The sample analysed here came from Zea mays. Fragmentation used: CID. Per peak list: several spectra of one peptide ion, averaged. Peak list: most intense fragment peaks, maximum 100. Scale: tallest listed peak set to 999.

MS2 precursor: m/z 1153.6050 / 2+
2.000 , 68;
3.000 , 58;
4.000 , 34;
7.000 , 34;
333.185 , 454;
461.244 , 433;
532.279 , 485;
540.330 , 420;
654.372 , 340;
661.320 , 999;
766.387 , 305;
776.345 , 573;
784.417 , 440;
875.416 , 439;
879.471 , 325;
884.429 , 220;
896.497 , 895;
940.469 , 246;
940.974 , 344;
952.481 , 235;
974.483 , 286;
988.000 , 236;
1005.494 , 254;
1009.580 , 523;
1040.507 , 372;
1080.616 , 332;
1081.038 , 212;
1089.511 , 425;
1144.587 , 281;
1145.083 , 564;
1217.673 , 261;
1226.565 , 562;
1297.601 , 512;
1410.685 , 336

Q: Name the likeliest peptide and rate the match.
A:
* LIAELNEILAHDVVDEAGAWK (confidence 0.99)

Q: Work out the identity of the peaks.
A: y(2) at 333.185, y(4) at 461.244, y(5) at 532.279, b(5) at 540.330, b(6) at 654.372, y(6) at 661.320, b(7)-NH3 at 766.387, y(7) at 776.345, y(8) at 875.416, b(8)-NH3 at 879.471, b(8) at 896.497, y(17)²⁺ at 940.469, y(17)²⁺ M+1 at 940.974, y(9) at 974.483, b(9) at 1009.580, y(19)²⁺ at 1040.507, b(10) at 1080.616, y(10) at 1089.511, prec-H2O²⁺ at 1144.587, prec-NH3²⁺ at 1145.083, b(11) at 1217.673, y(11) at 1226.565, y(12) at 1297.601, y(13) at 1410.685

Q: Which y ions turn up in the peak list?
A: y2, y4, y5, y6, y7, y8, y9, y10, y11, y12, y13, y17 and y19.

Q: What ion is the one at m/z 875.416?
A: The identity of the m/z 875.416 peak is y(8): the last 8 residues (VDEAGAWK), charge 1+.

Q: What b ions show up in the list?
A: b5, b6, b8, b9, b10 and b11.